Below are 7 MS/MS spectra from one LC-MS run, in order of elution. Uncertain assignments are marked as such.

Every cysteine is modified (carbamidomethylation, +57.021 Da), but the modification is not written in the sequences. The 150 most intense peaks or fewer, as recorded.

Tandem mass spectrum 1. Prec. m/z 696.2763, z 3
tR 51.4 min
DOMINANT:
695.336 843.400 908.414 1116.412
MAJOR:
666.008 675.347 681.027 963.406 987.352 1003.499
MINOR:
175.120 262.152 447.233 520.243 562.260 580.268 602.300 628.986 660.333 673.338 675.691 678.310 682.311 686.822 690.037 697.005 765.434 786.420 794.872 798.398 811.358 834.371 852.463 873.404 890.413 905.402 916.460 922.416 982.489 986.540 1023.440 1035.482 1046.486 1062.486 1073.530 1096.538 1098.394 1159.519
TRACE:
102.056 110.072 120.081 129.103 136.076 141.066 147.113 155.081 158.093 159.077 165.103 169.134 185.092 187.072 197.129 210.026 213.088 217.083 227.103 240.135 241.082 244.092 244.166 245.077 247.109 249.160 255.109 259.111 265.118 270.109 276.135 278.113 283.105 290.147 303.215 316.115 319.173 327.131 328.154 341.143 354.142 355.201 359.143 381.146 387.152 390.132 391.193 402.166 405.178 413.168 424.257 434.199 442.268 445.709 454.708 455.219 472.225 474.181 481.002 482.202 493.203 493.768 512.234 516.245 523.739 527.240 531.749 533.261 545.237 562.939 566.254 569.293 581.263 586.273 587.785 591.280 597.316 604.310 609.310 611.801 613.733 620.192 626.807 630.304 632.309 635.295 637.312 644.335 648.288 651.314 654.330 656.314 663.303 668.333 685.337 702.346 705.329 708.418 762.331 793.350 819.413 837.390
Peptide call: EGGGAGADNM[Oxidation]DADPETFGDSR with an M+2 precursor
ID confidence: favoured
Other candidates: EGGGAGADN[Deamidated]M[Oxidation]DADPETFGDSR with an M+1 precursor [outside chance]
The extra dalton could be deamidation or an isotope peak.
Interpreted peaks, taking the likeliest candidate: a1+ = 102.056, F immonium = 120.081, y1-NH3+ = 158.093, a2+ = 159.077, y1+ = 175.120, b2+ = 187.072, b3+ = 244.092, y2+ = 262.152, b4-H2O+ = 283.105, b5-H2O+ = 354.142, y4+ = 434.199, y8-H2O++ = 445.709, y8++ = 454.708, b7-H2O+ = 482.202, y5+ = 581.263, y6+ = 682.311, y7-H2O+ = 793.350, y7+ = 811.358, y8-H2O+ = 890.413, y8+ = 908.414, y9+ = 1023.440

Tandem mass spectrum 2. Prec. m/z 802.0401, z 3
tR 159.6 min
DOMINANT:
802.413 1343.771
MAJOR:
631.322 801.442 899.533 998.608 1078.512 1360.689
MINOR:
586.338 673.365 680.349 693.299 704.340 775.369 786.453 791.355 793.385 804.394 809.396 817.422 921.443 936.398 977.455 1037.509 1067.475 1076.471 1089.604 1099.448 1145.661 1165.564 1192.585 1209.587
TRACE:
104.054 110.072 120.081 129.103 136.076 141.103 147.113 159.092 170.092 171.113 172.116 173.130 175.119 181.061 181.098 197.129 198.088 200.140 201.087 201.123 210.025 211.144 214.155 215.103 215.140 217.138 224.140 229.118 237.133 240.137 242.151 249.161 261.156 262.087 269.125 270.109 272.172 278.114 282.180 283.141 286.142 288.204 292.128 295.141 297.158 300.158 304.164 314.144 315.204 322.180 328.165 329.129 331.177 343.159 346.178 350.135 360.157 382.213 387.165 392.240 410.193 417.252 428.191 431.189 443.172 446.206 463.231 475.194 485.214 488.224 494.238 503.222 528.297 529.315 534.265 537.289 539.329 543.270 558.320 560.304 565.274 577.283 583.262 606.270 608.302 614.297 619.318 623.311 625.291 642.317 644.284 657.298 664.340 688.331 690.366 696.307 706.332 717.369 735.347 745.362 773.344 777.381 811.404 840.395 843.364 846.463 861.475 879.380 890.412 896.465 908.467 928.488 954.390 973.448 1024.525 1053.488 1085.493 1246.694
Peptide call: MLDALQHVEQYGEVCPANW[Oxidation]K
ID confidence: outside chance
Interpreted peaks: M immonium = 104.054, H immonium = 110.072, y1-H2O+ = 129.103, Y immonium = 136.076, y1+ = 147.113, W immonium = 159.092, a2+ = 217.138, y2-H2O+ = 331.177, b3+ = 360.157, b4+ = 431.189, y3-NH3+ = 446.206, y3+ = 463.231, y4+ = 534.265, y5-NH3+ = 614.297, y5+ = 631.322, y6+ = 791.355, b7+ = 809.396, y7+ = 890.412, b8+ = 908.467, b9+ = 1037.509, y9+ = 1076.471, b10+ = 1165.564

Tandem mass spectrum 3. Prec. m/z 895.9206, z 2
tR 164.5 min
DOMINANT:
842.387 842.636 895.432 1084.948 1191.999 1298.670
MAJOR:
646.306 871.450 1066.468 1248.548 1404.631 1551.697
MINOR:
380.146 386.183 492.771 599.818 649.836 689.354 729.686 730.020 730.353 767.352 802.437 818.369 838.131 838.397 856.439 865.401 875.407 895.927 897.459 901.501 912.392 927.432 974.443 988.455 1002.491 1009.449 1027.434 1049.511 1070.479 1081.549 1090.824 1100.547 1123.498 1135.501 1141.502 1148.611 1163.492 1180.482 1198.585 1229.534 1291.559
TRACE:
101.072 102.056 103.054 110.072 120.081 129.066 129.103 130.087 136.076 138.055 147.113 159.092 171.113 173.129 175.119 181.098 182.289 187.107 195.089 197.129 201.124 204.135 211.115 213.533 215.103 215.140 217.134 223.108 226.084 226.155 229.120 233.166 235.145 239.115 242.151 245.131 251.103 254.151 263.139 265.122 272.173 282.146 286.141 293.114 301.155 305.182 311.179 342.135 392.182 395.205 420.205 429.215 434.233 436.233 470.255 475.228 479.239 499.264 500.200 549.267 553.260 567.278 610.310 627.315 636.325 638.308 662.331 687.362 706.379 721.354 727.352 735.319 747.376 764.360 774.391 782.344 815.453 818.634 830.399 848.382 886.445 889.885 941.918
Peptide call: THFLQCFEQGFYGR with an M+1 precursor
ID confidence: uncertain
Interpreted peaks: Q immonium = 101.072, E immonium = 102.056, H immonium = 110.072, F immonium = 120.081, Y immonium = 136.076, y1+ = 175.119, a2+ = 211.115, b2+ = 239.115, b3+ = 386.183, y3+ = 395.205, b4+ = 499.264, y6+ = 727.352, y12-H2O++ = 767.352, y9+ = 1163.492, b10+ = 1248.548, y10+ = 1291.559, y11+ = 1404.631, y12+ = 1551.697

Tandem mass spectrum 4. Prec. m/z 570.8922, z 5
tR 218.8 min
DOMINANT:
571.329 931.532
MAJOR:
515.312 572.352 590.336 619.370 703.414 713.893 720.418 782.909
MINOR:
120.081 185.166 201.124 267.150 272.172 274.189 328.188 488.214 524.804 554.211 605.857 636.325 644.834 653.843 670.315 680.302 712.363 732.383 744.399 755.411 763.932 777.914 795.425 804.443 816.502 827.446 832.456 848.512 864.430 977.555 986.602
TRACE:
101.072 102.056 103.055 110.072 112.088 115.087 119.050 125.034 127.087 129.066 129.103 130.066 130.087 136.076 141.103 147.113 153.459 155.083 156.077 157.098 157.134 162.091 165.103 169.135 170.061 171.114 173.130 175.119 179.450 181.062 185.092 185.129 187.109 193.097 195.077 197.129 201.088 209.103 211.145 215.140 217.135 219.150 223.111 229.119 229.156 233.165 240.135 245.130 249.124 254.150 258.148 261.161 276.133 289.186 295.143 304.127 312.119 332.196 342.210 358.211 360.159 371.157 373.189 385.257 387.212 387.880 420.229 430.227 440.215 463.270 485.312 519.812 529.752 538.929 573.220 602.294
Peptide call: FFQDLGDAHAALSAVEEAEKTPHLPR with an M+1 precursor
ID confidence: probable
Calculated mass: 2848.4144 Da
Backbone bonds with an ion: 10 of 25
Order not shown by the fragments: Q3-V15, P22-H23
Interpreted peaks: Q immonium = 101.072, E immonium = 102.056, H immonium = 110.072, R-NH3 immonium = 112.088, F immonium = 120.081, y1+ = 175.119, int. SAV-H2O = 240.135, int. SAV = 258.148, a2+ = 267.150, y2+ = 272.172, b2+ = 295.143, y3+ = 385.257, int. AEKT = 430.227, y9++ = 524.804, y5+ = 619.370, y11-H2O++ = 644.834, y11++ = 653.843, y6+ = 720.418, y7+ = 848.512, y8+ = 977.555

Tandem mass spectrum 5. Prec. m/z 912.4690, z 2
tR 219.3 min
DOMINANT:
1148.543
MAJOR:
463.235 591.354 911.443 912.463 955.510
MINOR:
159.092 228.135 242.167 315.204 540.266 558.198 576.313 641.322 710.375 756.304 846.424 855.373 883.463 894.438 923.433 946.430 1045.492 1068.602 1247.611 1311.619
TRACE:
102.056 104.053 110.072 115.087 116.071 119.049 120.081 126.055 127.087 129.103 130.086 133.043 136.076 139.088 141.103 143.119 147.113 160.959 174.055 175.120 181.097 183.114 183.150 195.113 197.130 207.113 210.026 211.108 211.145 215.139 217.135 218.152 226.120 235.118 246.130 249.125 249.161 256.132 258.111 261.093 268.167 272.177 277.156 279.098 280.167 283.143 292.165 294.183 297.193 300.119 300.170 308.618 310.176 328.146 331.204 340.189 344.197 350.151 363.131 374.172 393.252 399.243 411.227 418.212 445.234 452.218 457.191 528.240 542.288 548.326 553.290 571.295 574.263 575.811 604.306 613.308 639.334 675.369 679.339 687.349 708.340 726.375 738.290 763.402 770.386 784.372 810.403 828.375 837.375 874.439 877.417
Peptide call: LYWIVPQCGDPTVFK with an M+1 precursor
ID confidence: secure
Calculated mass: 1821.9124 Da
Backbone bonds with an ion: 10 of 14
Order not shown by the fragments: L1-Y2, P6-Q7, G9-D10, P11-T12
Interpreted peaks: F immonium = 120.081, y1-H2O+ = 129.103, y1-NH3+ = 130.086, C(cam) immonium = 133.043, Y immonium = 136.076, y1+ = 147.113, W immonium = 159.092, int. VP = 197.130, int. PQ = 226.120, a2+ = 249.161, int. WI-CO = 272.177, b2+ = 277.156, y2+ = 294.183, int. WI = 300.170, int. YW = 350.151, y3+ = 393.252, int. WIV = 399.243, b3+ = 463.235, a4+ = 548.326, int. PQCGD = 558.198, b4+ = 576.313, y5+ = 591.354, y7+ = 763.402, y14-H2O++ = 846.424, y8+ = 923.433, y10+ = 1148.543, y11+ = 1247.611, b11-H2O+ = 1311.619

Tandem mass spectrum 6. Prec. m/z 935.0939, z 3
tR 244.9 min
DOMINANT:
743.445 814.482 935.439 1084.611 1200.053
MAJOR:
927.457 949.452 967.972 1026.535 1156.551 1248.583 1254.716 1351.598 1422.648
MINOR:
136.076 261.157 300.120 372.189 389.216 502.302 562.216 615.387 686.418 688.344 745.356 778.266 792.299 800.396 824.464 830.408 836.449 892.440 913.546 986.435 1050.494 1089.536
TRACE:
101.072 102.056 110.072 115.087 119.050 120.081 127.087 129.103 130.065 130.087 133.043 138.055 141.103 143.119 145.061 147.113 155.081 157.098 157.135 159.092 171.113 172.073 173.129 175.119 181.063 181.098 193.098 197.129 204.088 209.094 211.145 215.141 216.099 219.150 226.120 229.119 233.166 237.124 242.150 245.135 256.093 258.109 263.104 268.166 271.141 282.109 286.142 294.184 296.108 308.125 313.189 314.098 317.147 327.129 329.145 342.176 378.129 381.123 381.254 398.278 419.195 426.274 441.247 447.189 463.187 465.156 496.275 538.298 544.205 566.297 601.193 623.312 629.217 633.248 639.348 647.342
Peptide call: SGYPSDFDATYCYGLGNVAGALIQNK plus a sodium ion in place of a proton (+21.982 Da), site not determined
ID confidence: probable
Interpreted peaks: Q immonium = 101.072, F immonium = 120.081, y1-H2O+ = 129.103, y1-NH3+ = 130.087, C(cam) immonium = 133.043, Y immonium = 136.076, int. GL-CO = 143.119, b2+ = 145.061, y1+ = 147.113, int. GL = 171.113, int. GN = 172.073, int. IQ = 242.150, y2+ = 261.157, int. FD = 263.104, int. GNV = 271.141, b3+ = 308.125, int. AGAL = 313.189, int. GLGN = 342.176, y3-NH3+ = 372.189, int. CYG = 381.123, y3+ = 389.216, int. ALIQ = 426.274, y4+ = 502.302, y5+ = 615.387, b6+ = 629.217, y6+ = 686.418, y7+ = 743.445, y8+ = 814.482, y9+ = 913.546, y11+ = 1084.611, y21++ = 1156.551, y22++ = 1200.053, y23++ = 1248.583, y13+ = 1254.716

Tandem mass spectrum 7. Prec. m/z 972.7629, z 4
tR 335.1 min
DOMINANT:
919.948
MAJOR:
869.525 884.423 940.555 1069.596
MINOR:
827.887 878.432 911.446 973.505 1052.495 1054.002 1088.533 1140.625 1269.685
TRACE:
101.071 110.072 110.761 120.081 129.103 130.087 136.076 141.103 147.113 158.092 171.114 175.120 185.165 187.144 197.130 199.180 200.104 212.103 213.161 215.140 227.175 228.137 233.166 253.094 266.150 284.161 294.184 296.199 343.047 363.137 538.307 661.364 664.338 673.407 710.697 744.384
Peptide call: HDQGPPTPLGSMHLGELAPVSAAQLLEAEAPVTLAAAAR with an M+1 precursor
ID confidence: probable
Calculated mass: 3886.0047 Da
Backbone bonds with an ion: 11 of 38
Order not shown by the fragments: H1-D2, Q3-E16, P19-L26, P31-V32, T33-A38
Interpreted peaks: Q immonium = 101.071, H immonium = 110.072, y1-NH3+ = 158.092, int. LG = 171.114, y1+ = 175.120, int. TL-CO = 187.144, int. PV = 197.130, int. LL-CO = 199.180, int. AQ = 200.104, int. TL = 215.140, int. LL = 227.175, b2+ = 253.094, int. PVS-H2O = 266.150, int. PVS = 284.161, b3-H2O+ = 363.137, y7+ = 673.407, b16++ = 827.887, y9+ = 869.525, b17++ = 884.423, b18-NH3++ = 911.446, b18++ = 919.948, y10+ = 940.555, y11+ = 1069.596, b22-NH3++ = 1088.533, y12+ = 1140.625, y13+ = 1269.685

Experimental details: The study covers Homo sapiens and Toxoplasma gondii RH. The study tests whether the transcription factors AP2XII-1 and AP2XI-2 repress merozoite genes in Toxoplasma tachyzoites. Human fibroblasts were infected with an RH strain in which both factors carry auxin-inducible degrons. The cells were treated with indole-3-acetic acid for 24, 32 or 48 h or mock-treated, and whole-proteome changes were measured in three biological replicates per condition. Experimental condition: strain: RH AP2XII-1 mAID / AP2XI-2 mAID; material: infected human foreskin fibroblast cells; genotype: AP2XII-1 and AP2XI-2 conditional double knockdown (auxin-inducible degron); treatment: indole-3-acetic acid (AP2 depletion); time: 48 h; medium: DMEM with 10% fetal bovine serum. Digestion was done with trypsin. Instrument: Q Exactive HF.